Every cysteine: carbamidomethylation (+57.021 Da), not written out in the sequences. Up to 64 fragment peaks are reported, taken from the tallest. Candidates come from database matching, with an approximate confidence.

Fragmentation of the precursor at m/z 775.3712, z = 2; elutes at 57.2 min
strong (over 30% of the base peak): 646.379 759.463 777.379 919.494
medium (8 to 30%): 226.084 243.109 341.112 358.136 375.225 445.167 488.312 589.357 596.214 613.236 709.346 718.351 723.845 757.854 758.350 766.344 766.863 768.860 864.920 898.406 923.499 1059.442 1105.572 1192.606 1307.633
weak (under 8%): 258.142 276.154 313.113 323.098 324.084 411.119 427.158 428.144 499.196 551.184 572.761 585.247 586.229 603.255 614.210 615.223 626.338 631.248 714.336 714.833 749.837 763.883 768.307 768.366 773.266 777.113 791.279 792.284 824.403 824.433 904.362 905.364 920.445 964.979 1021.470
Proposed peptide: NQDSWCIGTIVEK
Probability: 0.99
Other contenders: none close
Molecular formula: C66H104N18O23S; Monoisotopic mass: 1548.7242 Da; Explained intensity: 64%; Cleavages seen: 11 of 12; Precursor neutral mass: 1548.728 Da
Fragment matches: 226.08: b2-NH3, 243.11: b2, 258.14: y2-H2O, 276.15: y2, 341.11: b3-NH3, 358.14: b3, 375.23: y3, 427.16: b4-H2O, 428.14: b4-NH3, 445.17: b4, 488.31: y4, 589.36: y5, 603.26: a5, 613.24: b5-H2O, 631.25: b5, 646.38: y6, 709.35: y12-H2O 2+, 718.35: y12 2+, 759.46: y7, 766.86: precursor-NH3 2+, 773.27: b6-H2O, 791.28: b6, 904.36: b7, 905.36: b7 isotope, 919.49: y8, 1105.57: y9, 1192.61: y10, 1307.63: y11

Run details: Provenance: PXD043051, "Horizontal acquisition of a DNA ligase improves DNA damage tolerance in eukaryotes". Sample from Adineta vaga. Recorded for this sample: material: whole animal soluble protein extract. Protein cleavage by trypsin. The experiment used timsTOF Pro as its mass spectrometer.